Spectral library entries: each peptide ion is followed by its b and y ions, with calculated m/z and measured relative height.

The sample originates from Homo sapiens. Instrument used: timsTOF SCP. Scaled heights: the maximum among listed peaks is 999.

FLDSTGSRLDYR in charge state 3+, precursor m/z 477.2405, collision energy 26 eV
261.160;77 b2
338.182;476 y2
376.187;240 b3
405.217;439 y6²⁺
433.728;337 y7²⁺
484.251;374 y8²⁺
527.767;523 y9²⁺
566.293;206 y4
585.281;999 y10²⁺
641.823;635 y11²⁺

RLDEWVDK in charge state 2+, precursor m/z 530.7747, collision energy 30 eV
262.140;999 y2
270.192;455 b2
361.208;574 y3
385.219;381 b3
514.262;618 b4
547.287;311 y4
676.330;168 y5
700.341;490 b5
799.410;623 b6
914.437;410 b7

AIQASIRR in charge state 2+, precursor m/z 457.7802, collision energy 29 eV
313.187;770 b3
471.256;607 b5
531.336;548 y4
584.340;488 b6
602.373;599 y5
730.432;999 y6
740.441;370 b7

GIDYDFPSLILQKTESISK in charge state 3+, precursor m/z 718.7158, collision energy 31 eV
234.145;634 y2
286.140;826 b3
449.203;403 b4
517.298;525 y9²⁺
564.230;557 b5
664.351;519 y6
711.298;410 b6
722.424;999 y13²⁺
795.959;698 y14²⁺
853.472;819 y15²⁺
935.004;749 y16²⁺
992.517;884 y17²⁺
1146.673;288 y10
1259.757;269 y11

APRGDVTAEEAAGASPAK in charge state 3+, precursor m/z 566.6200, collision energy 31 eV
315.203;242 y3
325.198;310 b3
349.185;344 b7²⁺
384.704;264 b8²⁺
402.235;267 y4
449.225;444 b9²⁺
473.272;183 y5
497.247;354 b5
501.249;332 y11²⁺
513.746;403 b10²⁺
530.293;928 y6
584.783;444 b12²⁺
596.315;304 b6
601.307;310 y13²⁺
601.330;999 y7
672.367;611 y8
697.363;400 b7
765.381;251 y16²⁺
768.400;431 b8
801.410;34 y9
897.442;254 b9
930.453;379 y10
1001.490;78 y11
1102.537;226 y12
1168.559;270 b12

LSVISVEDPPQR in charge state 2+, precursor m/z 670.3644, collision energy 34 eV
300.192;539 b3
400.230;324 y3
413.276;522 b4
497.283;999 y4
500.308;275 b5
599.376;516 b6
612.310;526 y5
728.419;63 b7
741.353;400 y6
840.421;390 y7
843.446;175 b8
927.453;738 y8
1040.537;162 y9

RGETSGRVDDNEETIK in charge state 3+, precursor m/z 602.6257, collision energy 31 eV
343.172;403 b3
361.245;419 y3
372.691;759 b7²⁺
479.739;643 b9²⁺
490.287;267 y4
531.252;350 b5
537.252;555 b10²⁺
588.274;303 b6
594.274;999 b11²⁺
658.795;858 b12²⁺
723.316;868 b13²⁺
733.373;47 y6
744.375;565 b7
773.840;429 b14²⁺
830.382;617 b15²⁺
848.400;235 y7

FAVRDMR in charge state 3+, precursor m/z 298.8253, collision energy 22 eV
306.159;959 y2
338.682;603 y5²⁺
374.200;999 y6²⁺
421.186;617 y3
577.287;557 y4

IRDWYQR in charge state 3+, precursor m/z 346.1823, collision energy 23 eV
270.192;475 b2
286.153;716 b4²⁺
303.178;928 y2
385.219;751 b3
462.228;872 y6²⁺
466.241;999 y3
571.299;531 b4